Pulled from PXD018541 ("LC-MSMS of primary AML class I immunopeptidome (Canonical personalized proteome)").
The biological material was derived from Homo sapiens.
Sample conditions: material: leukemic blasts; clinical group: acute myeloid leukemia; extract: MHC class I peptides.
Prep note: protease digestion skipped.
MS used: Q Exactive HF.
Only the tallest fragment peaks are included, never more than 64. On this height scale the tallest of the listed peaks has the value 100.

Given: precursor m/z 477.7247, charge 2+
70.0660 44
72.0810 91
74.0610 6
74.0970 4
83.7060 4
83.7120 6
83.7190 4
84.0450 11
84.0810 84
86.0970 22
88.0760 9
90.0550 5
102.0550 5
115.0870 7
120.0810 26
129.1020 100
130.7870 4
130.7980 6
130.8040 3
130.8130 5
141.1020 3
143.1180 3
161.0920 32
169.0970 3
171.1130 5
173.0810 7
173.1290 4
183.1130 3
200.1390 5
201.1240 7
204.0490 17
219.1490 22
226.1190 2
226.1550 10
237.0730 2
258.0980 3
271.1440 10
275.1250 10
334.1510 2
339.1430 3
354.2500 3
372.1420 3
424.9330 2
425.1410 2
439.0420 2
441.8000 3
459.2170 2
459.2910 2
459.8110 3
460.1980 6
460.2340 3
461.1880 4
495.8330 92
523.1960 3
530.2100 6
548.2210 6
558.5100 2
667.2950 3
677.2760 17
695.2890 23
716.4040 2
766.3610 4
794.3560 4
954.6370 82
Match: HHDASFVAA
Est. probability: 0.99
Alternatives: nothing close
Mods: none
Molecular formula: C42H59N13O13
Calculated monoisotopic mass: 953.4355 Da
Precursor error: -0.7 ppm
Explained intensity: 27%
Cleavages seen: 6 of 8
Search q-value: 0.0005
Protein match: Semaphorin-4A (SEMA4A, Q9H3S1)
Protein positions: 228-236
Protein's organism: Homo sapiens
Precursor neutral mass: 953.435 Da
Order not shown by the fragments: D3-A4
What each peak is:
| m/z | ion |
|---|---|
| 90.06 | y1 |
| 161.09 | y2 |
| 275.13 | b2 |
| 461.19 | b4 |
| 548.22 | b5 |
| 695.29 | b6 |
| 794.36 | b7 |
| 372.14 | b3-H2O |
| 530.21 | b5-H2O |
| 677.28 | b6-H2O |
| 339.14 | b6-H2O 2+ |
| 667.30 | a6 |
| 766.36 | a7 |
| 72.08 | immonium V |
| 120.08 | immonium F |